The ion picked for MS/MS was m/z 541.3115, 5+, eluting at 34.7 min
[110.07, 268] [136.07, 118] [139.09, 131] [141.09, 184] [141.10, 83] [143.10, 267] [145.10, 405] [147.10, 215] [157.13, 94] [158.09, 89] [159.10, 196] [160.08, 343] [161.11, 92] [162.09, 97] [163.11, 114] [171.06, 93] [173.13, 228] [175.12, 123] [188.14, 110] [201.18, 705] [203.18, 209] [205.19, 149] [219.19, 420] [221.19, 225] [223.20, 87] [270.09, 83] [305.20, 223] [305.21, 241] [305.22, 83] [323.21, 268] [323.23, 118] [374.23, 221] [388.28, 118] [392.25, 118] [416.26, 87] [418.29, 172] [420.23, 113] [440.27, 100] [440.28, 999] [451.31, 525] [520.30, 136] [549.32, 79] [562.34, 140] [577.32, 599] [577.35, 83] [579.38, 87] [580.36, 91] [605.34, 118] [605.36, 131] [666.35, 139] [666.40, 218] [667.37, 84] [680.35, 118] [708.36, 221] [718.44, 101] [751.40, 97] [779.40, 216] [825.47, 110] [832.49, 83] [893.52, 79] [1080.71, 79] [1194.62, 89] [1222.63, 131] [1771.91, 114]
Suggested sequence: (itraq8)-SQGMALSLGDK(itraq8)INLSQK(itraq8) (0.99)
Modifications: an iTRAQ 8-plex tag on the N-terminus, an iTRAQ 8-plex tag on K11 and an iTRAQ 8-plex tag on K17
Theoretical neutral mass: 2701.5565 Da
Bonds covered: 9 of 16
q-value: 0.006
Order taken from the database: L6-I12, N13-L14
What each peak is:
y1 +K(itraq8)	451.31
y2 +Q	579.38
y3 +S	666.40
y5 +NL	893.52
b1 +(itraq8)-S	392.25
b2 +Q	520.30
b3 +G	577.32
b4 +M	708.36
b5 +A	779.40
y2-NH3	562.34
a3	549.32
a5	751.40
whole tag	305.21

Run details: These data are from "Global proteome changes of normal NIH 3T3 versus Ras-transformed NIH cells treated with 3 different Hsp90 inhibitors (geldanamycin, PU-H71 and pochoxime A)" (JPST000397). Material from Mus musculus was analysed. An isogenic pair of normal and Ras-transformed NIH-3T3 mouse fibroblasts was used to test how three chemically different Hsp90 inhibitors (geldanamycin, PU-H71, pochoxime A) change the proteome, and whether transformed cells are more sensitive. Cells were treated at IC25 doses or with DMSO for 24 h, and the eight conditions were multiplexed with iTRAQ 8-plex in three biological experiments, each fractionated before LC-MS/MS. Recorded for this sample: material: cultured fibroblast cells; time: 24 h treatment; medium: DMEM with 10% fetal bovine serum; mixed in run: normal NIH-3T3 and Ras-transformed NIH-3T3 cells treated with vehicle (DMSO), geldanamycin, PU-H71 or pochoxime A. The enzyme used for digestion was trypsin. Acquired on TripleTOF 5600.